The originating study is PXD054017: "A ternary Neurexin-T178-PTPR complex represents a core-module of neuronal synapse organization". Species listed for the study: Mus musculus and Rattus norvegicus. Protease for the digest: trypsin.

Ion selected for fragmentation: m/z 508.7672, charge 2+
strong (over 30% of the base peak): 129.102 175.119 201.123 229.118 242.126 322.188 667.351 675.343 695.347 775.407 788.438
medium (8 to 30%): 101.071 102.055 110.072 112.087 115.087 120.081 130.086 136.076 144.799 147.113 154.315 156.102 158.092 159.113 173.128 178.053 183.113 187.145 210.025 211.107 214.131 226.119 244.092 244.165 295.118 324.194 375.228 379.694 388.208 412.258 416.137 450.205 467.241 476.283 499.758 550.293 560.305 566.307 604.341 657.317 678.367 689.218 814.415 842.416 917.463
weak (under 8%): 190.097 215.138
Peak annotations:
- 175.12: y1 +R
- 322.19: y2 +F
- 550.29: y4 +VE
- 678.37: y5 +Q
- 775.41: y6 +P
- 388.21: y6^2
- 242.13: b2 +[Formyl]-GR
- 467.24: b4 +PQ
- 566.31: b5 +V
- 695.35: b6 +E
- 842.42: b7 +F
- 158.09: y1-NH3
- 379.69: y6-NH3^2
- 450.21: b4-NH3
- 214.13: a2
- 667.35: a6
- 499.76: parent-H2O^2
- 101.07: immonium Q
- 102.06: immonium E
- 112.09: immonium R-NH3
- 120.08: immonium F
Interpretation: [Formyl]-GRPQVEFR
Match confidence: 85%
Next best: none close
Mods: formylation on the N-terminus; Calculated mass: 1015.5199 Da; Precursor mass error: -0.1 ppm; Matched intensity: 45%; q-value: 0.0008; Observed mass: 1015.520 Da; Stretches of unproven order: G1-R2